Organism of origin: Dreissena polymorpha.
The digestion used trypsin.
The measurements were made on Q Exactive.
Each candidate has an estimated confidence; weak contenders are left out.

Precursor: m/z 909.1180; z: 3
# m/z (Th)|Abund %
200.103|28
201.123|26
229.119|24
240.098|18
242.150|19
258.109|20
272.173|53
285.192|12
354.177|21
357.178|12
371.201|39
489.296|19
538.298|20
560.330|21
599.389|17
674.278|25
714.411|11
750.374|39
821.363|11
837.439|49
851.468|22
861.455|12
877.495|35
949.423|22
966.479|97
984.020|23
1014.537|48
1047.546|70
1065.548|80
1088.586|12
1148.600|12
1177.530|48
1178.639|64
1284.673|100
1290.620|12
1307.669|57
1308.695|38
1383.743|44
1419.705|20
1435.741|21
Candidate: (ac)-MENKEFQLDLQELVENYAWKR
Est. probability: 99%
Runners-up: nothing close
Formula: C122H185N31O38S
Precursor mass error: +3.8 ppm
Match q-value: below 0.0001
Species: Dreissena polymorpha
Precursor neutral mass: 2724.332 Da
Order taken from the database: M1-E5, L8-D9, N16-Y17, W19-R21
Assigned peaks:
201.123	int. LD-CO
229.119	int. LD
240.098	int. QE-H2O
242.150	int. QL
258.109	int. QE
357.178	int. QLD
489.296	y3
560.330	y4
674.278	b5
821.363	b6
837.439	y6
949.423	b7
966.479	y7
1047.546	y8-H2O
1065.548	y8
1177.530	b9
1178.639	y9
1290.620	b10
1307.669	y10
1435.741	y11